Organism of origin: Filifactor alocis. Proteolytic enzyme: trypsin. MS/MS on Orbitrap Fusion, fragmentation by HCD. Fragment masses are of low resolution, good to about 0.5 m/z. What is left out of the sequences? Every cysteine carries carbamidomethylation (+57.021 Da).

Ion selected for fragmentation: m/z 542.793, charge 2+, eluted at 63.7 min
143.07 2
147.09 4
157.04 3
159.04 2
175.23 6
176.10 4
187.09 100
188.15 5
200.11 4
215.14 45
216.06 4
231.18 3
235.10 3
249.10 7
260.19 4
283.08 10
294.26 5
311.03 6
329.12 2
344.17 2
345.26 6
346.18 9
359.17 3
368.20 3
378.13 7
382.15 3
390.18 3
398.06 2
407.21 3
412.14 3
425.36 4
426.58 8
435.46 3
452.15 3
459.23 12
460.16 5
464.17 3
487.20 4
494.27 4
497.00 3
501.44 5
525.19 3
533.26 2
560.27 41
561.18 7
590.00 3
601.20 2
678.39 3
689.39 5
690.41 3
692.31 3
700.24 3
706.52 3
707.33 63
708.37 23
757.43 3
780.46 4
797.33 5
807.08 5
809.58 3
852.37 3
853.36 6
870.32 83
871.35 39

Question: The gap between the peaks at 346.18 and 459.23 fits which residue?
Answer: The distance between the peaks is 113.05, which fits the residue mass of leucine or isoleucine (L/I), 113.08.

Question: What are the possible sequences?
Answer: TLYFTINGR (99%)

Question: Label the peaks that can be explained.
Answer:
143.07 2 unknown
147.09 4 unknown
157.04 3 y1-H2O
159.04 2 unknown
175.23 6 unknown
176.10 4 unknown
187.09 100 a2
188.15 5 unknown
200.11 4 unknown
215.14 45 b2
216.06 4 unknown
231.18 3 unknown
235.10 3 unknown
249.10 7 unknown
260.19 4 unknown
283.08 10 unknown
294.26 5 unknown
311.03 6 unknown
329.12 2 y3-NH3
344.17 2 unknown
345.26 6 unknown
346.18 9 y3
359.17 3 unknown
368.20 3 unknown
378.13 7 b3
382.15 3 unknown
390.18 3 unknown
398.06 2 unknown
407.21 3 unknown
412.14 3 unknown
425.36 4 unknown
426.58 8 unknown
435.46 3 unknown
452.15 3 unknown
459.23 12 y4
460.16 5 y4 13C
464.17 3 unknown
487.20 4 unknown
494.27 4 unknown
497.00 3 unknown
501.44 5 unknown
525.19 3 b4
533.26 2 unknown
560.27 41 y5
561.18 7 y5 13C
590.00 3 unknown
601.20 2 unknown
678.39 3 unknown
689.39 5 y6-H2O
690.41 3 unknown
692.31 3 unknown
700.24 3 unknown
706.52 3 unknown
707.33 63 y6
708.37 23 y6 13C
757.43 3 unknown
780.46 4 unknown
797.33 5 unknown
807.08 5 unknown
809.58 3 unknown
852.37 3 y7-H2O
853.36 6 unknown
870.32 83 y7
871.35 39 y7 13C

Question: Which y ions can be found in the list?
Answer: y3, y4, y5, y6 and y7.